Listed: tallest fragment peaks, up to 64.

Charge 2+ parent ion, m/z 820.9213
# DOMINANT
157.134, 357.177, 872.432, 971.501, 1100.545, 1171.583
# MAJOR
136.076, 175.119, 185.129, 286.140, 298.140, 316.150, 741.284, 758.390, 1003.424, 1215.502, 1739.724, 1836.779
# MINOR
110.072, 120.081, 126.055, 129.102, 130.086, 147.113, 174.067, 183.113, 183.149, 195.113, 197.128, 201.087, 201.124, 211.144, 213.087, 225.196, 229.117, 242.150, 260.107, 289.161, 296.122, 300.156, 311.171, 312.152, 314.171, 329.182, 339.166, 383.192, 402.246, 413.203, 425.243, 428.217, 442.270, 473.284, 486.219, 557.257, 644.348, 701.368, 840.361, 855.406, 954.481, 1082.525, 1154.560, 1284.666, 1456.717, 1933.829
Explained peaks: {"872.432": "y9", "971.501": "y10", "1100.545": "y11", "1171.583": "y12", "157.134": "a2", "357.177": "b4", "758.390": "y8", "286.140": "int(IGD)", "185.129": "b2", "175.119": "y1", "1456.717": "y15", "1082.525": "y11-H2O", "1284.666": "y13", "701.368": "y7", "855.406": "y9-NH3", "289.161": "y2", "201.124": "int(DL-CO)", "402.246": "y3", "201.087": "int(AE)", "339.166": "b4-H2O", "644.348": "y6", "300.156": "int(DLA)", "1154.560": "y12-NH3", "954.481": "y10-NH3", "229.117": "int(DL)", "329.182": "a4", "473.284": "y4", "242.150": "b3", "314.171": "int(LAE)"}
Ranking:
#1 AIGDLAEVNGGGNALNR - near certain, 99%
PTMs: none; Chemical formula: C67H113N23O25; Calculated monoisotopic mass: 1639.8278 Da; Mass error: +0.2 ppm; Intensity explained: 64%; Bonds covered: 14 of 16; Protein: Serine/threonine-protein kinase TOR (LOC118271657, A0A2H1WT43); Species: Spodoptera frugiperda; Neutral mass: 1639.828 Da

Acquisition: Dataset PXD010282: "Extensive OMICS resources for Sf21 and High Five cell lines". Species in the dataset: Spodoptera frugiperda and Trichoplusia ni. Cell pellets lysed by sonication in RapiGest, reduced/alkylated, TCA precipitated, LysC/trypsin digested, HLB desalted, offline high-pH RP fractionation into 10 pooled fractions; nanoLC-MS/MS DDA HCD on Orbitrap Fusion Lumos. Recorded for this sample: strain: Sf21; material: cells; extract: tryptic peptides, high pH reversed-phase prefractionated; method: MaxQuant Andromeda peak list, HCD FTMS. Digestion: trypsin. The peak lists were processed by MaxQuant, which moves fragments of known charge to their 1+ m/z.